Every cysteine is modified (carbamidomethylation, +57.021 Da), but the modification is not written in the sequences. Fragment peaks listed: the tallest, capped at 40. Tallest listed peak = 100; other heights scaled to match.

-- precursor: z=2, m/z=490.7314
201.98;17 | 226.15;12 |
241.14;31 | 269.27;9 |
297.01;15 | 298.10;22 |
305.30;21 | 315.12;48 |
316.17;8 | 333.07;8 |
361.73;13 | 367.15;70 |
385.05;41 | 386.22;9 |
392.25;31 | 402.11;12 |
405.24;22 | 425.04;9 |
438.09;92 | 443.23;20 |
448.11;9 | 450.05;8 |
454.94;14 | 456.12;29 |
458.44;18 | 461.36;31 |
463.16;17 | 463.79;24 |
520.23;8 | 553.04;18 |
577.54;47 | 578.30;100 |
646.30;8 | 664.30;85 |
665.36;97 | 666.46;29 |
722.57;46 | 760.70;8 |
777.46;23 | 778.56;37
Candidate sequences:
1) EEGSVSSGTK (confidence 0.99)
PTMs: none
Elemental formula: C38H65N11O19
Precursor error: +2.5 ppm
Intensity explained: 34%
Backbone bonds with an ion: 5 of 9
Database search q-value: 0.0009
Source protein: Fibrinogen alpha chain (FGA, P02672)
Organism: Bos taurus
Residues the ladder does not order: V5-S6, G8-K10
Peak annotations:
* 305.30 = y3
* 392.25 = y4
* 578.30 = y6
* 665.36 = y7
* 722.57 = y8
* 361.73 = y8²⁺
* 316.17 = b3
* 241.14 = b2-H2O
* 298.10 = b3-H2O
* 666.46 = y7+i

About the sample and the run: Species sampled: Bos taurus. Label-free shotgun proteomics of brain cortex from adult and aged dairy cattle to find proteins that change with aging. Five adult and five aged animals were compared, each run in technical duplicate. Recorded for this sample: material: brain cortex; health: healthy; treatment: aged (16-24 years). Digestion: trypsin. Instrument: LTQ Orbitrap; fragmentation: CID. MS2 resolution: low (0.5 m/z tolerance).